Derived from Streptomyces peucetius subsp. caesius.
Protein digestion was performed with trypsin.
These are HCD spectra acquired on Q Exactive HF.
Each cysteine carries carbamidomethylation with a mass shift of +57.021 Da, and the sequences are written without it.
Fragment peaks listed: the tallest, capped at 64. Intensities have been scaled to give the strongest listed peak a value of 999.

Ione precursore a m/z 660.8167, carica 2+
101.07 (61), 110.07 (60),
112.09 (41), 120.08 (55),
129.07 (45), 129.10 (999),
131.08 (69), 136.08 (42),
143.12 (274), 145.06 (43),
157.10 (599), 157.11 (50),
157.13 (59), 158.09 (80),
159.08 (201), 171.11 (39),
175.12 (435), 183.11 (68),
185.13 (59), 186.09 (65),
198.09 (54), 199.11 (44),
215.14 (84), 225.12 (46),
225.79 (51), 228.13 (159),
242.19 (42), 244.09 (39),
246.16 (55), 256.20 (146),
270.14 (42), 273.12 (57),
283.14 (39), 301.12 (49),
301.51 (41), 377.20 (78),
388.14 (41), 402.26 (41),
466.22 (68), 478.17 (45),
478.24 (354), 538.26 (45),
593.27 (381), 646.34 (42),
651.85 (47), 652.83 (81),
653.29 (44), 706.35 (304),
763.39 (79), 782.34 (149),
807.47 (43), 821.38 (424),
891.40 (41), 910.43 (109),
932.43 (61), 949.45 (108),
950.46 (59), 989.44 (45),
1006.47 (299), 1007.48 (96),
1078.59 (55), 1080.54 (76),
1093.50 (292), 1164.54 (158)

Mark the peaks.
Imm-Q 101.07
Imm-R-NH3 112.09
a2 129.10
int. AS-CO 131.08
int. VA-CO 143.12
int. SG 145.06
b2 157.10
y1-NH3 158.09
int. AS 159.08
int. VA 171.11
y1 175.12
int. GQ 186.09
b3 228.13
int. QD 244.09
int. SGQ 273.12
int. GQD 301.12
y3 377.20
int. SGQD 388.14
y8-H2O++ 466.22
y4 478.24
y5 593.27
y6 706.35
y7 821.38
y8-NH3 932.43
y8 949.45
y9-NH3 989.44
y9 1006.47
y10 1093.50
y11 1164.54

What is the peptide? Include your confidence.
#1 GVASGQDIDTAMR, 99%

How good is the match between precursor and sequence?
With a calculated m/z of 660.8143, the error comes to +3.7 ppm.

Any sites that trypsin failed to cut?
No missed sites.

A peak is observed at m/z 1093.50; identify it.
m/z 1093.50 is assigned as y10, that is, the last 10 residues (SGQDIDTAMR), charge 1+.

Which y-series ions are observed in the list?
y1, y3, y4, y5, y6, y7, y8, y9, y10 and y11.